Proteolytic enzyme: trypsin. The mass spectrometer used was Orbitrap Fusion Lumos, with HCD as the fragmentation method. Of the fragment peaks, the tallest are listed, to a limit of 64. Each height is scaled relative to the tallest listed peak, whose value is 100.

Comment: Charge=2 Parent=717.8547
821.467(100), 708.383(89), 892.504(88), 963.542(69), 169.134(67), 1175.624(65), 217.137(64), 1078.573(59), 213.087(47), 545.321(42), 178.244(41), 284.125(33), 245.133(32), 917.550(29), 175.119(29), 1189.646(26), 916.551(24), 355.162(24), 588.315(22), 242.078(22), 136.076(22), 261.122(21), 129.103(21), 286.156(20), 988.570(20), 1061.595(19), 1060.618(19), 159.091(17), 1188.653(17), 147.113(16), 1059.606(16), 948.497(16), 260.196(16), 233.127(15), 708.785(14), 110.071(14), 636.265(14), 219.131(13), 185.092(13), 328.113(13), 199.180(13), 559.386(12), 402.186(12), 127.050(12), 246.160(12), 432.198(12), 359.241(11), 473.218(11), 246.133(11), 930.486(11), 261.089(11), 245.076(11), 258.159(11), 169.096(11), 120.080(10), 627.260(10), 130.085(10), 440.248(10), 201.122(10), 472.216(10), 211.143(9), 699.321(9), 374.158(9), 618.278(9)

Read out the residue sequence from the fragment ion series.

The precursor ion (m/z 717.8547, charge 2+) has a neutral mass of 1433.695 Da.

y fragments, read from the C-terminus, starting with one water and one proton (19.018):
y1 175.119: +156.101 = R
y2 246.160: +71.041 = A
y3 359.241: +113.081 = L/I
y4 545.321: +186.080 = W
y5 708.383: +163.062 = Y
y6 821.467: +113.084 = L/I
y7 892.504: +71.037 = A
y8 963.542: +71.038 = A
y9 1078.573: +115.031 = D
y10 1175.624: +97.051 = P
How far from the last y ion to MH+? 259.08 = unidentified residues

The steps fix {259.08}PDAALYWLAR, where a mass stands for residues that they leave open. L stands for leucine or isoleucine, which have the same mass.

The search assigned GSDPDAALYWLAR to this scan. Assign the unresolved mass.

259.08 Da is GSD, whose residues add up to 259.080.
Whole peptide: calculated 1433.694 Da, measured 1433.695.

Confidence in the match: 99%
Fragment ions: [(127.050, "b2-H2O"), (136.076, "immonium Y"), (159.091, "immonium W"), (175.119, "y1"), (185.092, "internal DP-CO"), (213.087, "internal DP"), (242.078, "b3-H2O"), (246.160, "y2"), (284.125, "internal PDA"), (328.113, "internal DPD"), (355.162, "internal PDAA"), (359.241, "y3"), (545.321, "y4"), (588.315, "y10^2"), (708.383, "y5"), (821.467, "y6"), (892.504, "y7"), (963.542, "y8"), (1078.573, "y9"), (1175.624, "y10")]